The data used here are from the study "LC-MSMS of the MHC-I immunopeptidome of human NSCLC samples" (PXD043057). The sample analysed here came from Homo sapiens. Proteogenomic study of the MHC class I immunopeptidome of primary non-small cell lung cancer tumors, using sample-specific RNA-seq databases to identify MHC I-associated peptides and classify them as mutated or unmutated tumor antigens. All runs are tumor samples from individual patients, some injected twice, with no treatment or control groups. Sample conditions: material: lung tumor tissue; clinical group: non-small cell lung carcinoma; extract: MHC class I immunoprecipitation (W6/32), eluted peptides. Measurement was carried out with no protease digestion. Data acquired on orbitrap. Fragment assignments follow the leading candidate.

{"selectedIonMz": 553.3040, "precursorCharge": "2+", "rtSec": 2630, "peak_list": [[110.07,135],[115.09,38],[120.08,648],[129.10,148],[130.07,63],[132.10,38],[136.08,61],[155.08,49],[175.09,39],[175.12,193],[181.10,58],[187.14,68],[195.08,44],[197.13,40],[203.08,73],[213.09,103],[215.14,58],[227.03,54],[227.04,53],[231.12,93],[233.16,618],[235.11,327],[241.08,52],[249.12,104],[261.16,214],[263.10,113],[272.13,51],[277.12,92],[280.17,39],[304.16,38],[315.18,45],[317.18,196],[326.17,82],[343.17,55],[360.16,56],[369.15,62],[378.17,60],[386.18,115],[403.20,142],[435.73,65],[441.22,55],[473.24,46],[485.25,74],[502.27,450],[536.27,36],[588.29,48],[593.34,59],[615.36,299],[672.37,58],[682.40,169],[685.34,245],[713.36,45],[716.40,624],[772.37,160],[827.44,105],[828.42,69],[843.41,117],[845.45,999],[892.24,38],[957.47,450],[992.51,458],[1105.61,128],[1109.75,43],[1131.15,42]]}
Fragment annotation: 175.12 (y1 +R), 403.20 (y3 +NN), 502.27 (y4 +V), 615.36 (y5 +I), 716.40 (y6 +T), 845.45 (y7 +E), 992.51 (y8 +F), 261.16 (b2 +IF), 272.13 (y2-NH3), 386.18 (y3-NH3), 485.25 (y4-NH3), 827.44 (y7-H2O), 828.42 (y7-NH3), 473.24 (b4-H2O), 233.16 (a2), 187.14 (internal TI-CO), 197.13 (internal TI-H2O), 215.14 (internal TI), 249.12 (internal FE-CO), 277.12 (internal FE), 360.16 (internal FET-H2O), 378.17 (internal FET), 120.08 (immonium F)
Sequence: IFETIVNNR (prob. 99%)
Modified residues: none
Elemental formula: C49H80N14O15
Monoisotopic mass: 1104.5928 Da
Precursor mass error: +0.6 ppm
Bond coverage: 7 of 8
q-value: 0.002
Protein match: Guanine nucleotide-binding protein subunit alpha-13 (GNA13, Q14344)
Species: Homo sapiens
Stretches of unproven order: none
Probable second peptide in the scan: DFASPFHER [z=2] - 263.10 (b2), 304.16 (y2), 441.22 (y3), 588.29 (y4), 685.34 (y5), 772.37 (y6), 843.41 (y7)